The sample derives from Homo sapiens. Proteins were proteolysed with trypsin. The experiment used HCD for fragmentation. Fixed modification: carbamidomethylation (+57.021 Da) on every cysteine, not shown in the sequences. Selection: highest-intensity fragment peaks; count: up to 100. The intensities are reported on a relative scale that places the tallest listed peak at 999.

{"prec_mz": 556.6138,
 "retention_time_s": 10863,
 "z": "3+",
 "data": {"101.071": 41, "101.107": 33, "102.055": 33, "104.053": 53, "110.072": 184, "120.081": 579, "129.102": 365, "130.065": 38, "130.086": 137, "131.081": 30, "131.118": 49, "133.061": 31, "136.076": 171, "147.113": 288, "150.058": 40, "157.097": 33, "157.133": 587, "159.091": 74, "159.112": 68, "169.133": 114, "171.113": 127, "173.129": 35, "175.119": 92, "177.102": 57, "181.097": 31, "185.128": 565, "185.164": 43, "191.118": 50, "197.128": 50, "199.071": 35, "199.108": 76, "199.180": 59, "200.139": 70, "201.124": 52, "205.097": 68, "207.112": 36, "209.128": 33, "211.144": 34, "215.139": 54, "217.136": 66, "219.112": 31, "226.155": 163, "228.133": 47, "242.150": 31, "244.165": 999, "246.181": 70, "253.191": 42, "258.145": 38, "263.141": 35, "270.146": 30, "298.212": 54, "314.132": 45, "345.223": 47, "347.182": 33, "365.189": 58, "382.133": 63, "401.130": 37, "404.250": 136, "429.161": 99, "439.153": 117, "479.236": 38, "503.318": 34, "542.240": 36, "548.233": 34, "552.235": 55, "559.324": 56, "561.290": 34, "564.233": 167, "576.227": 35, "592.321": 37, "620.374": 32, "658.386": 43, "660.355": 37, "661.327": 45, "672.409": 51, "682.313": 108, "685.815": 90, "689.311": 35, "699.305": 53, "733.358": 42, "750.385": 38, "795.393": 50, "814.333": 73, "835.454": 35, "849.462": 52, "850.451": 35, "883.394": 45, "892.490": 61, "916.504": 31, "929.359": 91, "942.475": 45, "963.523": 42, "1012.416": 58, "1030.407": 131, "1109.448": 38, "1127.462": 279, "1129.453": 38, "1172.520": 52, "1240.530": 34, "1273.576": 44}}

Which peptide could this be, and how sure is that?
ALLPTDDFLGHEDPK
Certainty: 0.99

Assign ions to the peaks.
101.107 is K immonium; 102.055 is E immonium; 110.072 is H immonium; 120.081 is F immonium; 129.102 is y1-H2O; 130.086 is y1-NH3; 147.113 is y1; 157.133 is a2; 171.113 is int LG; 181.097 is int PT-H2O; 185.128 is b2; 199.108 is int PT; 211.144 is int LP; 226.155 is y2-H2O; 244.165 is y2; 298.212 is b3; 314.132 is int PTD; 382.133 is int HED; 429.161 is int PTDD; 439.153 is int GHED; 576.227 is int PTDDF; 682.313 is y6; 685.815 is y12^2+; 689.311 is int PTDDFL; 795.393 is y7; 942.475 is y8; 1172.520 is y10; 1273.576 is y11

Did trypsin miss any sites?
Zero.

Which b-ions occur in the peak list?
b2 and b3.